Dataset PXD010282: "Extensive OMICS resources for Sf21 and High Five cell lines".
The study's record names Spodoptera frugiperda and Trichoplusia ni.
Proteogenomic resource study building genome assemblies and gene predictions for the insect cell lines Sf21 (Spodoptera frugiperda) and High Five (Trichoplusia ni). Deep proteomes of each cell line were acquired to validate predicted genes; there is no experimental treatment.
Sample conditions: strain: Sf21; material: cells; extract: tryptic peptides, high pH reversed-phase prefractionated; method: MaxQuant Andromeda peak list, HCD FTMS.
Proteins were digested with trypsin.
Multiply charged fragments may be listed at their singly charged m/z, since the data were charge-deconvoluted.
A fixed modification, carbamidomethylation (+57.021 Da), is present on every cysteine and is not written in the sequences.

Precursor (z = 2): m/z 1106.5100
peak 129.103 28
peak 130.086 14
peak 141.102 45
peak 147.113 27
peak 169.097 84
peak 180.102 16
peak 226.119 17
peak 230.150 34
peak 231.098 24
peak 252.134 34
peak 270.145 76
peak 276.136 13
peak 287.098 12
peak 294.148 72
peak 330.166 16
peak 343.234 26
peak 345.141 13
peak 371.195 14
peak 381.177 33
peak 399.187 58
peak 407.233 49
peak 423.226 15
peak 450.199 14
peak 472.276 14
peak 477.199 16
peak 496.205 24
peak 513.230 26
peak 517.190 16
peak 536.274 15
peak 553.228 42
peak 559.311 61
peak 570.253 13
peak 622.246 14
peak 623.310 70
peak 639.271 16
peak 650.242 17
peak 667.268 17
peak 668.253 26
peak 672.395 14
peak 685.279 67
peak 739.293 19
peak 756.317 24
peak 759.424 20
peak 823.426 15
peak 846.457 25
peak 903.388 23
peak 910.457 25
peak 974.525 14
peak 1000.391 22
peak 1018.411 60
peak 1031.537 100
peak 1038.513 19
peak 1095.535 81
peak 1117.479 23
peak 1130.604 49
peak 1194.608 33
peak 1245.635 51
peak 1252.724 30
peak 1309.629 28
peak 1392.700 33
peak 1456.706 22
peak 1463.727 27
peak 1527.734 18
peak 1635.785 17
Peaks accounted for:
- 147.113: y1
- 294.148: y2
- 407.233: y3
- 536.274: y4
- 623.310: y5
- 823.426: y7
- 910.457: y8
- 1038.513: y10
- 1095.535: y11
- 1194.608: y12
- 1309.629: y13
- 1456.706: y14
- 1527.734: y15
- 169.097: b2
- 270.145: b3
- 399.187: b4
- 513.230: b5
- 570.253: b6
- 685.279: b7
- 756.317: b8
- 903.388: b9
- 1018.411: b10
- 1117.479: b11
- 129.103: y1-H2O
- 130.086: y1-NH3
- 230.150: y2-CH4SO
- 276.136: y2-H2O
- 343.234: y3-CH4SO
- 472.276: y4-CH4SO
- 559.311: y5-CH4SO
- 672.395: y6-CH4SO
- 759.424: y7-CH4SO
- 846.457: y8-CH4SO
- 1031.537: y11-CH4SO
- 1130.604: y12-CH4SO
- 1245.635: y13-CH4SO
- 1392.700: y14-CH4SO
- 1635.785: y17-CH4SO
- 252.134: b3-H2O
- 381.177: b4-H2O
- 496.205: b5-NH3
- 553.228: b6-NH3
- 667.268: b7-H2O
- 668.253: b7-NH3
- 739.293: b8-NH3
- 141.102: a2
- 371.195: a4
- 231.098: internal TE
- 287.098: internal NGD
- 330.166: internal ISE
- 345.141: internal TEN
- 477.199: internal SELM(ox)
Top hit: PATENGDAFDVGGASSISELM(ox)K
Confidence in the match: near certain, 99%
Mods: oxidation on M21
Molecular formula: C92H146N24O37S
Calculated monoisotopic mass: 2211.0001 Da
Error: +2.4 ppm
Share of listed intensity explained: 89%
Bond coverage: 18 of 21
Residues the ladder does not order: P1-A2, G13-A14, S16-I17